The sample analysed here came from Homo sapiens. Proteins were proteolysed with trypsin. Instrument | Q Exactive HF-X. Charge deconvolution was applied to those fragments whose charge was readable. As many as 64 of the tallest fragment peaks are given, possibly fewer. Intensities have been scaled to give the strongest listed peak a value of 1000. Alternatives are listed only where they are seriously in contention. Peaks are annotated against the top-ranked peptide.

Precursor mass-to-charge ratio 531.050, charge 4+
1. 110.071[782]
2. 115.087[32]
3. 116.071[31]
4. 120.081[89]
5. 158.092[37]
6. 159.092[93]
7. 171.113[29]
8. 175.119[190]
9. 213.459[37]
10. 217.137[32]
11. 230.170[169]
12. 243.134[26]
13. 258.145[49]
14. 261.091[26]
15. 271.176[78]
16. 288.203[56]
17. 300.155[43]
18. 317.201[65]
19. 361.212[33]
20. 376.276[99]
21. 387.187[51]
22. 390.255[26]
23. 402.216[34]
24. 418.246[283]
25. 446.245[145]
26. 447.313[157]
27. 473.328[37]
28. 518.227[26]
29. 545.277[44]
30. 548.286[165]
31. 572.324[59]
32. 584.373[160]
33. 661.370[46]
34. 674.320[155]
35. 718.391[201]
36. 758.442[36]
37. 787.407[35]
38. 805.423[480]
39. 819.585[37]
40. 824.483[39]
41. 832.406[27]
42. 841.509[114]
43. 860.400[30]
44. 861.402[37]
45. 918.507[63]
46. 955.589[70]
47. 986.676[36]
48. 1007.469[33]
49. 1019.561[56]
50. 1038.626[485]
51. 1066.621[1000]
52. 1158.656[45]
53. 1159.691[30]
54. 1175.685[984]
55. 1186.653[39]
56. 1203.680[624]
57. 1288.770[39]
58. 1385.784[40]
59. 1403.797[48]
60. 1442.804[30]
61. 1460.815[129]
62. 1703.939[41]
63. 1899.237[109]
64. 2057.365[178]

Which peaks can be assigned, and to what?
175.119 y1 | 288.203 y2 | 548.286 y4 | 661.370 y5 | 718.391 y6 | 805.423 y7 | 918.507 y8 | 1703.939 y15 | 317.201 b1 | 418.246 b2 | 572.324 b4 | 841.509 b6 | 1066.621 b8 | 1203.680 b9 | 1403.797 b11 | 1460.815 b12 | 158.092 y1-NH3 | 271.176 y2-NH3 | 402.216 y3-NH3 | 787.407 y7-H2O | 824.483 b6-NH3 | 1186.653 b9-NH3 | 1385.784 b11-H2O | 1442.804 b12-H2O | 390.255 a2 | 1038.626 a8 | 1175.685 a9 | 171.113 internal GL | 243.134 internal LE | 258.145 internal LSG | 261.091 internal EM | 300.155 internal GLE | 387.187 internal SGLE | 110.071 imm(H) | 230.170 cleaved tag

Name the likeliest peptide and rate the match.
- (+229.16)-STPGLRPQHLSGLEMIR 99%

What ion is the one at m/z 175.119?
For m/z 175.119, the assignment is y1: the last residue (R), charge 1+.

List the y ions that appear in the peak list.
y1, y2, y4, y5, y6, y7, y8 and y15.

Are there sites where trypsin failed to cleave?
The peptide contains none.

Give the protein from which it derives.
RNA 3'-terminal phosphate cyclase (RTCA, O00442), residues 44 to 60.